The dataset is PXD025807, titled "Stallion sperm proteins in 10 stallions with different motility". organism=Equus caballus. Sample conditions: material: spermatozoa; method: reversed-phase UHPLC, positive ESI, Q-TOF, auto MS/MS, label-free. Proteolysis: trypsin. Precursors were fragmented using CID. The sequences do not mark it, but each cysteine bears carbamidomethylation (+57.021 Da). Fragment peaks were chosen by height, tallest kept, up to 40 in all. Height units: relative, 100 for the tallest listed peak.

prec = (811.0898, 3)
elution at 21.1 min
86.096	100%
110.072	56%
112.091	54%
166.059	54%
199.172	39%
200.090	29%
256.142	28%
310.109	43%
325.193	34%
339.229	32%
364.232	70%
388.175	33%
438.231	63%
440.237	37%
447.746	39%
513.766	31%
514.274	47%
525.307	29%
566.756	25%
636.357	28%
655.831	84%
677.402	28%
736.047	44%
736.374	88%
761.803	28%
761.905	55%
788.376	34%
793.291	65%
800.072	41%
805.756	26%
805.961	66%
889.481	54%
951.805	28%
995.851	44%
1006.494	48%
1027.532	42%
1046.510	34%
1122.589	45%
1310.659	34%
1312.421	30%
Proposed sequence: LLHGMKDDIVPWHTSLQVADR, 0.60; alternatively other, 0.40
Marked peaks:
- 86.096: imm(L/I)
- 364.232: b3
- 110.072: imm(H)
- 889.481: y8
- 1006.494: b9-NH3
- 1122.589: b10
- 1027.532: b18-NH3++
- 513.766: y9++